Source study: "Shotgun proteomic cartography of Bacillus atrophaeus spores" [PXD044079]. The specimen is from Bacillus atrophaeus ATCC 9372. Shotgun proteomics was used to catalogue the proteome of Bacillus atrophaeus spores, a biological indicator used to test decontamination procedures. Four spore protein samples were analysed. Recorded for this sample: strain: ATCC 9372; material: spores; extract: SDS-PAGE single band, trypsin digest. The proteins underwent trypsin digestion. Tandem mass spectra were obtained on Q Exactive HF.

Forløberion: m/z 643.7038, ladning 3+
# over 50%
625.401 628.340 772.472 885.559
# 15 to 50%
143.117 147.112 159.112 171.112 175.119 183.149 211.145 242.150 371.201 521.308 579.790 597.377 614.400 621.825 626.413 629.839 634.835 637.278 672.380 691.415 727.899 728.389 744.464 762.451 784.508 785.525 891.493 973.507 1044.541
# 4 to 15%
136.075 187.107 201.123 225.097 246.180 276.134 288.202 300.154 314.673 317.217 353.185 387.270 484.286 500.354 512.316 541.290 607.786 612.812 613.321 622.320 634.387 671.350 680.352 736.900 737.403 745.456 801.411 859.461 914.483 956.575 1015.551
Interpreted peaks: 147.112 is y1 +K | 371.201 is y3 +HS | 484.286 is y4 +I | 597.377 is y5 +L | 859.461 is y7 +DF | 973.507 is y8 +N | 1044.541 is y9 +A | 512.316 is b4 | 625.401 is b5 +L | 772.472 is b6 +F | 885.559 is b7 +L | 956.575 is b8 +A
Top candidate: RLELLFLANDFLIHSK
Confidence: 0.99
Alternative assignments: n/a
Chemical formula: C91H145N23O23; Monoisotopic mass: 1928.0884 Da; Error: +0.6 ppm; Matched intensity: 25%; Bond coverage: 10 of 15; Source protein: Nucleotidyltransferase-like domain-containing protein (BATR1942_01950, A0ABM5LU24); Residues: 203-218; Species: Bacillus atrophaeus; Stretches of unproven order: R1-L4, D10-F11, H14-S15
Likely co-fragmented peptide: VAAVEAEGDAQTGINIVLR, 3+, precursor 642.68. Ions: 171.112 is b2 | 175.119 is y1 | 242.150 is b3 | 288.202 is y2 | 387.270 is y3 | 500.354 is y4 | 614.400 is y5